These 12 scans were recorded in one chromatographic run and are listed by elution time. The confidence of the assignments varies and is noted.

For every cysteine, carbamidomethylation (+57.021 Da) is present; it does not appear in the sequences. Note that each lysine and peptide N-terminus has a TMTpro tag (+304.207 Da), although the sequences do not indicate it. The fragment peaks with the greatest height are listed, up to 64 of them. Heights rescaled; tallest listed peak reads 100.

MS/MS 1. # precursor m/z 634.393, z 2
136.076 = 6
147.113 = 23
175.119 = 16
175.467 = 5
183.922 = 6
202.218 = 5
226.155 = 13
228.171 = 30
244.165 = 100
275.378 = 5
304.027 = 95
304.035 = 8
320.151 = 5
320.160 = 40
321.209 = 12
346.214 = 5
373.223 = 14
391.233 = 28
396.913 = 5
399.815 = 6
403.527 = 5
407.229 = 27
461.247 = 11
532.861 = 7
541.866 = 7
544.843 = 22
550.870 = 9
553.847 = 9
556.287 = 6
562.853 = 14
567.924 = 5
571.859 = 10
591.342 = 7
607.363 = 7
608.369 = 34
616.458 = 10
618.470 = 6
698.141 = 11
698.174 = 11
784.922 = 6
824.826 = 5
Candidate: no peptide assigned

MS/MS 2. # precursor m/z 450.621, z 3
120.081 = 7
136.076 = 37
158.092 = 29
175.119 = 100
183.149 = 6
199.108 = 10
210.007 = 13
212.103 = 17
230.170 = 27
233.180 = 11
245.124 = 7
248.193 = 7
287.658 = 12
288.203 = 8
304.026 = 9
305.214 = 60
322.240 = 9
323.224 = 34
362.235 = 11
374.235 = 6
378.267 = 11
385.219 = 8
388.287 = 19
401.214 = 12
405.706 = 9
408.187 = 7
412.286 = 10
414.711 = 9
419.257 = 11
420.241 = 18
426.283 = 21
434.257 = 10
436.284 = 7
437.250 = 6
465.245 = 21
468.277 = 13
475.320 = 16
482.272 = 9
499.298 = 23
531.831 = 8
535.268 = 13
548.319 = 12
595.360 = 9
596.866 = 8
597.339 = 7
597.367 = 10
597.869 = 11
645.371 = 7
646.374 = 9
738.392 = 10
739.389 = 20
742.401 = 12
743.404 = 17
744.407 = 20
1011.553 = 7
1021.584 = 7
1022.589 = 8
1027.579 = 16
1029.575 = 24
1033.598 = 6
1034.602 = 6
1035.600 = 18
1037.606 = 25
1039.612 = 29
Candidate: none found

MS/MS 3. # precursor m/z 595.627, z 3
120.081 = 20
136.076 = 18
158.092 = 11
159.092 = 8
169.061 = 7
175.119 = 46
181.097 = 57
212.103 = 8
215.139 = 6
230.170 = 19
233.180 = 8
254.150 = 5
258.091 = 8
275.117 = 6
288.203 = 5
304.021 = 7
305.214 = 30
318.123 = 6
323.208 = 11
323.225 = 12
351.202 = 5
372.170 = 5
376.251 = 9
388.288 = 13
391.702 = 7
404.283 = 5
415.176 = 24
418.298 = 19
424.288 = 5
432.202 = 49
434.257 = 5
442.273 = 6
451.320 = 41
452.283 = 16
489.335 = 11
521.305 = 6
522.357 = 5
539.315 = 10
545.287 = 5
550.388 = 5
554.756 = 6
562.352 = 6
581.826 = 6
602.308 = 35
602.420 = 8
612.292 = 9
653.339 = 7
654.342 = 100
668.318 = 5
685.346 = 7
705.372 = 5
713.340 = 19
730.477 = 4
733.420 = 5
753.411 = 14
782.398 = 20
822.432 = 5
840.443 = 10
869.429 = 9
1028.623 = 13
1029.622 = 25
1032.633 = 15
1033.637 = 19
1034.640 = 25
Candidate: not identified

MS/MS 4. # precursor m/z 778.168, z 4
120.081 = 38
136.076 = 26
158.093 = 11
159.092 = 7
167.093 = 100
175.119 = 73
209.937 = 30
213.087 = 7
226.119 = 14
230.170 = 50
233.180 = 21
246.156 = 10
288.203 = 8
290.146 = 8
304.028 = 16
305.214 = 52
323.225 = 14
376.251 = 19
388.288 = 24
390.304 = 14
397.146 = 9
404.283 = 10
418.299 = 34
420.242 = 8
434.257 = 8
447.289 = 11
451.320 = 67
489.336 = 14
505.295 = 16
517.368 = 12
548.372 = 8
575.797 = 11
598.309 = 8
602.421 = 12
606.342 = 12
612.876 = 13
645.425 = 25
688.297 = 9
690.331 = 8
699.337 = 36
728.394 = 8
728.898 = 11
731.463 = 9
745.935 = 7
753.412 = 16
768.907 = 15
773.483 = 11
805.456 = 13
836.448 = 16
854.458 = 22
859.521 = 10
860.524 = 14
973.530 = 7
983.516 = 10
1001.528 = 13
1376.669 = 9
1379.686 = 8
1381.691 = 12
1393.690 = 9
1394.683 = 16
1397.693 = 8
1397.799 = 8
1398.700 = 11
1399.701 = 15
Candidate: no peptide assigned

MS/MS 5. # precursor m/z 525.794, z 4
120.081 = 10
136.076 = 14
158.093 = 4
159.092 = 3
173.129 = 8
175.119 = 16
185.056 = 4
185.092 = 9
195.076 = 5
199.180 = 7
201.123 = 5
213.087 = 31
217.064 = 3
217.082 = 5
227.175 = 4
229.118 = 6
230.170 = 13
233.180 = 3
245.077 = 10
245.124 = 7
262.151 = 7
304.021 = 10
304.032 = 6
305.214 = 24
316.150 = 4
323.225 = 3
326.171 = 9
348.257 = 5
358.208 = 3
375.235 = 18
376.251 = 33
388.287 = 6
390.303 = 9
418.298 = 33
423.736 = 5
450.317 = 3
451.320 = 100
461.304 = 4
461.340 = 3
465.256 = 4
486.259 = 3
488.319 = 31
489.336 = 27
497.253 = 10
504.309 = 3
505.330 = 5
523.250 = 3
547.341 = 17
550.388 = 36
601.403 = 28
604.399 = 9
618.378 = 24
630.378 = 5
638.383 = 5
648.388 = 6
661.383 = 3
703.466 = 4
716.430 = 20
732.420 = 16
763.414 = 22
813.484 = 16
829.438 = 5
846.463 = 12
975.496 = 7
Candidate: ALENNM[+15.9949]SLDEIVK
Posterior probability: 99%
Alternative assignments: none
Modified residues: oxidation on M6
Peak identities: whole tag 305.214; internal SLD 316.150; a1 348.257; b1 376.251; y1 451.320; a2 461.340; b2 489.336; y2 550.388; b3 618.378; b4 732.420; b5-17 829.438; b5 846.463; b6-18 975.496

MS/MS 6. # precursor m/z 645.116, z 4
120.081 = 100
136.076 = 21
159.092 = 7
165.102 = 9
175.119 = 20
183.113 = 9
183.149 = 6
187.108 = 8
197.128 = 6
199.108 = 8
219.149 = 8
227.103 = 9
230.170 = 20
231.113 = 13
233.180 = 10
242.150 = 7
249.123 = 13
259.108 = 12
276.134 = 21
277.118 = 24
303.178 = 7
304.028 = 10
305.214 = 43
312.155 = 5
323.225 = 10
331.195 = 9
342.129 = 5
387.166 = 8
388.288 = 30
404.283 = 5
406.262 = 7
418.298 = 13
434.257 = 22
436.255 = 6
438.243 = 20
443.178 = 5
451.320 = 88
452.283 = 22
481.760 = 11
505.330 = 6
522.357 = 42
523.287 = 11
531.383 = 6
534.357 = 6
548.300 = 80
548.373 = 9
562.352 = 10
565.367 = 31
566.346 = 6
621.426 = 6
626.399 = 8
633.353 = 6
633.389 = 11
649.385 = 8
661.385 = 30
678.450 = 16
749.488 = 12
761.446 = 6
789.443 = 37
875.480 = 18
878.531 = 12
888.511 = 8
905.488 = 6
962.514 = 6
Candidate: none found

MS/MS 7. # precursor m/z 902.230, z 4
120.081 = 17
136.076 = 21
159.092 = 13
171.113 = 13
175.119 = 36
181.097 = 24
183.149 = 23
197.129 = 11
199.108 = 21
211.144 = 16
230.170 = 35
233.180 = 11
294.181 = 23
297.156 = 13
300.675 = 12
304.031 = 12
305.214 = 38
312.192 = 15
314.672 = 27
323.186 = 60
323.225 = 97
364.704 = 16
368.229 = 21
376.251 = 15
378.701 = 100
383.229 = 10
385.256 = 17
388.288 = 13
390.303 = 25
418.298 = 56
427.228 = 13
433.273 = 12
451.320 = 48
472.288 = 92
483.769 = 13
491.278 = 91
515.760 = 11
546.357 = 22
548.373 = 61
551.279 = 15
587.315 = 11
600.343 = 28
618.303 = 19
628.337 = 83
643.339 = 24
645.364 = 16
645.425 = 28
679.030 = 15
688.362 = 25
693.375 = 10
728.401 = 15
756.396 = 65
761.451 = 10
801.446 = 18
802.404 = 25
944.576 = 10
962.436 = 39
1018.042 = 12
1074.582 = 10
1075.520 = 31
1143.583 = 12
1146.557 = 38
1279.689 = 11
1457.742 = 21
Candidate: no peptide assigned

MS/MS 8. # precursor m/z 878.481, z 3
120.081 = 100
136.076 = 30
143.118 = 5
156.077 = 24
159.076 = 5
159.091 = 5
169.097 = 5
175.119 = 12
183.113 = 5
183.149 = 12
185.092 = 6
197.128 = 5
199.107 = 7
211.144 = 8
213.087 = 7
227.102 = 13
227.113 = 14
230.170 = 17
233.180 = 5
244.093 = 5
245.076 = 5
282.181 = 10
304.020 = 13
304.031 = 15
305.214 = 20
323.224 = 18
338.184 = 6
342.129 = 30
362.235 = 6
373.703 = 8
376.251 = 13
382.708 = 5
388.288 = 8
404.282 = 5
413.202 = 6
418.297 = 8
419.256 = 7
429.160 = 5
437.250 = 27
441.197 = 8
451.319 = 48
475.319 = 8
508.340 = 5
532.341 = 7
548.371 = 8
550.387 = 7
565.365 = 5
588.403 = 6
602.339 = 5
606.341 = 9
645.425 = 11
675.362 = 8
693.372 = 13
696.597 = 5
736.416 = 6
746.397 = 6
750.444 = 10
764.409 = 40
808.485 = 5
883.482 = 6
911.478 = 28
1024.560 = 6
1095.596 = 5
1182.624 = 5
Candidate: unassigned

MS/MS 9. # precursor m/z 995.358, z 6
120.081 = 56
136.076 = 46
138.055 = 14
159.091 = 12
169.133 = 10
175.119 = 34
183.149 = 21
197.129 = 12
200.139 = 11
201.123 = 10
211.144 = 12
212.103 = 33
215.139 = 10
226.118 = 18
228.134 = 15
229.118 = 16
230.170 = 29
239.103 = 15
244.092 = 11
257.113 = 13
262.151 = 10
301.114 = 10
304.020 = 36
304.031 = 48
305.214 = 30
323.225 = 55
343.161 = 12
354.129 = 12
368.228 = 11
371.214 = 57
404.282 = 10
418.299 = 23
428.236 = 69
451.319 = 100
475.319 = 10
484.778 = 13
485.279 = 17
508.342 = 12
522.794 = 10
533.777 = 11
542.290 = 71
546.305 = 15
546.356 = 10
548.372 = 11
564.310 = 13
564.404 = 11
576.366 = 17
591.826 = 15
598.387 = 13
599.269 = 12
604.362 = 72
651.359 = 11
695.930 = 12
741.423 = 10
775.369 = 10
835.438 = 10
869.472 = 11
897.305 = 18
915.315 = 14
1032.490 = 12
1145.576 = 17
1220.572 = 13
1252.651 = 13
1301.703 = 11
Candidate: no reliable match

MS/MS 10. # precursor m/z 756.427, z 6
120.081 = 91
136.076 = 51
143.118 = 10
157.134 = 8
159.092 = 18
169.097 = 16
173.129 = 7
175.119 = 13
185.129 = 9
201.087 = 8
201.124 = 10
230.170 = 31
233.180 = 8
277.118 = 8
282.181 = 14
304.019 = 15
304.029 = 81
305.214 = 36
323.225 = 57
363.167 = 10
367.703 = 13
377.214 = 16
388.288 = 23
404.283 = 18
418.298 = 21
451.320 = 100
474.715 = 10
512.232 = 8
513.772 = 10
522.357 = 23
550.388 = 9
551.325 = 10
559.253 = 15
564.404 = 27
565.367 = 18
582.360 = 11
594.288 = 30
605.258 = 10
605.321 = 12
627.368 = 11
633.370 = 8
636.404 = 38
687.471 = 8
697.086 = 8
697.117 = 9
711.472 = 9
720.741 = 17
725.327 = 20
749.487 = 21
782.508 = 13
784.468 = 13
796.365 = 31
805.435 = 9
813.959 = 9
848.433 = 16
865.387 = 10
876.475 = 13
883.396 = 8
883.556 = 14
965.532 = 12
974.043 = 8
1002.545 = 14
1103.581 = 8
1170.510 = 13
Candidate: no confident match

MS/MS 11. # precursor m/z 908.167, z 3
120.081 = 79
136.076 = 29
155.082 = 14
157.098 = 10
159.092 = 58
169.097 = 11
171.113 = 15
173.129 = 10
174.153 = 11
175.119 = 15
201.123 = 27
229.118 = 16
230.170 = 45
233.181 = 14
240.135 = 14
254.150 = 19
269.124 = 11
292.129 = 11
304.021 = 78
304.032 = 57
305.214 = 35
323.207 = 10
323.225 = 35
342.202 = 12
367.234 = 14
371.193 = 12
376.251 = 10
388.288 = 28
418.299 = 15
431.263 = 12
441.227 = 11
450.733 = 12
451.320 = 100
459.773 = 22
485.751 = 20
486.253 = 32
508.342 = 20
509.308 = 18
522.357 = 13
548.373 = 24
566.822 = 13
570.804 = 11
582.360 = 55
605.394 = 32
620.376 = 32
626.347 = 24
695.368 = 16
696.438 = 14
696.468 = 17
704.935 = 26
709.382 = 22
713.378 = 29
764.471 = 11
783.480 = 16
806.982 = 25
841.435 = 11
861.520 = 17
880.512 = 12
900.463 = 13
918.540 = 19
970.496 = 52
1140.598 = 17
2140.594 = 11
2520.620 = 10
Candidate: unidentified

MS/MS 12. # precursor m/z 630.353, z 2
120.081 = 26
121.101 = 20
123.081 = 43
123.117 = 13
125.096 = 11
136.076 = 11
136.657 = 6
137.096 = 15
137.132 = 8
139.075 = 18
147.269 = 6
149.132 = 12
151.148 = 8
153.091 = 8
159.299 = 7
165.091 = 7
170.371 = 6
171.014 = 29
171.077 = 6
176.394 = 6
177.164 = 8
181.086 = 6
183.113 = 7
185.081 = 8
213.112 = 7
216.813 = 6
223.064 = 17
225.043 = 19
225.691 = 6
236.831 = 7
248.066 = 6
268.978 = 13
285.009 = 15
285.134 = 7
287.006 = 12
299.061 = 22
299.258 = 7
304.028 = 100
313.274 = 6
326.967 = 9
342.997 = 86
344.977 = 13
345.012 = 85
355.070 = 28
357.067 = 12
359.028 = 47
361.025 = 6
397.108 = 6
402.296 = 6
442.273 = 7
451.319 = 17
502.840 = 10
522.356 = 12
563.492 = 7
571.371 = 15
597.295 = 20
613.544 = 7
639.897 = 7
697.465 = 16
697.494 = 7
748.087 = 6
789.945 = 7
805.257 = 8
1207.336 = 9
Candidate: unknown

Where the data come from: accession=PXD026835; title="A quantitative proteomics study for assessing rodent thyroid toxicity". Species: Rattus norvegicus. The sample: strain: Wistar (RjHan:WI), male; material: liver; fraction: 2. Proteolytic enzyme: trypsin. The instrument in this experiment was Q Exactive HF; ions were fragmented by HCD.